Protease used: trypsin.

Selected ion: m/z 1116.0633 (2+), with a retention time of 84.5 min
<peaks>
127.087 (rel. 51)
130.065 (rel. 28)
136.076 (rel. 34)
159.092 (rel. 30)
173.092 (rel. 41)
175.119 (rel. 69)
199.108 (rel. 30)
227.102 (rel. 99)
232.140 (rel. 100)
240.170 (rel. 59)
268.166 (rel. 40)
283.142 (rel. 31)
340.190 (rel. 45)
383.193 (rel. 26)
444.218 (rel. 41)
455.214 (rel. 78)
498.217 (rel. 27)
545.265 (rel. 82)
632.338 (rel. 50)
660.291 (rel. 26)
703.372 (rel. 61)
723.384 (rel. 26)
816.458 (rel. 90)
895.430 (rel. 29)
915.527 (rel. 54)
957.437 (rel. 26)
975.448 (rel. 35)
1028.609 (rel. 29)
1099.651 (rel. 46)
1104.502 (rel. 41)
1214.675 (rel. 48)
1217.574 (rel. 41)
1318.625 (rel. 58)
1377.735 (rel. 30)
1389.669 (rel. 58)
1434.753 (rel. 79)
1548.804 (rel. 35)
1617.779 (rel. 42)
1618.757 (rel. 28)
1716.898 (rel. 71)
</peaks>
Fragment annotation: 175.12: y1, 632.34: y6, 703.37: y7, 816.46: y8, 915.53: y9, 1028.61: y10, 1099.65: y11, 1214.68: y12, 1377.74: y13, 1434.75: y14, 1548.80: y15, 1716.90: y17, 268.17: b2-17, 383.19: b3-17, 498.22: b4-17, 283.14: internal PAN, 136.08: Imm-Y
Peptide matches:
#1 [+43.0058]-KLDDPANGYDALVLASAGLER (50%)
#2 K[+43.0058]LDDPANGYDALVLASAGLER (40%)
Precursor neutral mass: 2230.112 Da